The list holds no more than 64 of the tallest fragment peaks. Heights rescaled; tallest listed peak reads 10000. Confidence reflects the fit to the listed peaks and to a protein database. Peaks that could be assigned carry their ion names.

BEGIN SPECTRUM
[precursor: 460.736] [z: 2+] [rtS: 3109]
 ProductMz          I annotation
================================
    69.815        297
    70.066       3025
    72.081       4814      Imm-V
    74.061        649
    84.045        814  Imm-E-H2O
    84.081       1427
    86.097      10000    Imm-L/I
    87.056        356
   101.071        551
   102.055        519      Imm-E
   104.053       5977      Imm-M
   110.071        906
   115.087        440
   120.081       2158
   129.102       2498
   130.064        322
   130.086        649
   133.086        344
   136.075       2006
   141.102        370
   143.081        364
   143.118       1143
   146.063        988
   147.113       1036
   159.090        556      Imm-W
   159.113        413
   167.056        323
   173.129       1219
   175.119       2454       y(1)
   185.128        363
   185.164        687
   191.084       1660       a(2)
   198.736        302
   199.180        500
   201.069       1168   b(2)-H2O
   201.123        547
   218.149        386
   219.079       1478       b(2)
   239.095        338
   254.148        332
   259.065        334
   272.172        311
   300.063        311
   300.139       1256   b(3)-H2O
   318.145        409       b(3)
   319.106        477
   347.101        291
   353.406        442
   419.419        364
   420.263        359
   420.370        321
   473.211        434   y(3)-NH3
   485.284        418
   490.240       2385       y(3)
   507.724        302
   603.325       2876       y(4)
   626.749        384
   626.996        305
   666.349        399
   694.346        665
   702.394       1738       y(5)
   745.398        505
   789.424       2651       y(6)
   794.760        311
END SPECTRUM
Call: MSVIWER (prob. 0.99)
Formula: C41H65N11O11S
Calculated mass: 919.4586 Da
Share of listed intensity explained: 57%
Protein: Dihydropyrimidinase-related protein 5 (DPYSL5, Q9BPU6)
Protein positions: 355-361
Observed mass: 919.457 Da

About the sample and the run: Organism(s): Homo sapiens. The sample: strain: HEK293; material: cell lysate; extract: GFP-Trap affinity pull-down. The peptides come from proteins digested with trypsin. Instrument = Q Exactive HF-X; fragmentation = HCD.